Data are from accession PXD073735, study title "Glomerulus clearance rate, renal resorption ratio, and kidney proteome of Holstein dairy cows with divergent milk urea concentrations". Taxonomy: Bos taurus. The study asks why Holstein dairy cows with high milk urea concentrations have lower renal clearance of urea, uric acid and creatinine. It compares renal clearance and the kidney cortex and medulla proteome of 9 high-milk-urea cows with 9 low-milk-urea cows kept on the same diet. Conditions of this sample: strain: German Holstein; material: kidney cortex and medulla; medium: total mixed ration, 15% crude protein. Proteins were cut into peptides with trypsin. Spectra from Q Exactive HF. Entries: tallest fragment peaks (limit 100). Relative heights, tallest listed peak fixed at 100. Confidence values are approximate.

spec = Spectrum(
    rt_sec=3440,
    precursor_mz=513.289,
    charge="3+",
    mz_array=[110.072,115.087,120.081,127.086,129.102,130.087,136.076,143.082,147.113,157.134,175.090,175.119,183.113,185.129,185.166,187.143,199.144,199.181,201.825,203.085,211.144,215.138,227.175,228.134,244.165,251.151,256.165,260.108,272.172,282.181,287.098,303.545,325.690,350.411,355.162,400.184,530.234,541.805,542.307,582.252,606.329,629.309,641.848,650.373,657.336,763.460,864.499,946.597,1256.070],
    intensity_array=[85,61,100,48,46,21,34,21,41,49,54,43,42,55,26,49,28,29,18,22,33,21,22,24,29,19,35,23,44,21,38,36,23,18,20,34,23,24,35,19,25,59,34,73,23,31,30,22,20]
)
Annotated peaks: 110.072 imm. H, 115.087 a_2, 120.081 imm. F, 143.082 b_2, 175.119 y_1, 256.165 b_3, 282.181 internal PAL, 325.690 y_6 2+, 541.805 y_10 2+, 606.329 y_11 2+, 641.848 y_12 2+, 650.373 y_6, 763.460 y_7, 864.499 y_8
Best candidate: AALAEFATLHGPALR
ID confidence: 0.99
Close rivals: nothing close
Formula: C70H112N20O19
Monoisotopic mass: 1536.8413 Da
Matched intensity: 35%
Species: Bos taurus
Observed mass: 1536.845 Da
Order not fixed by the main ion series: F6-A7, H10-L14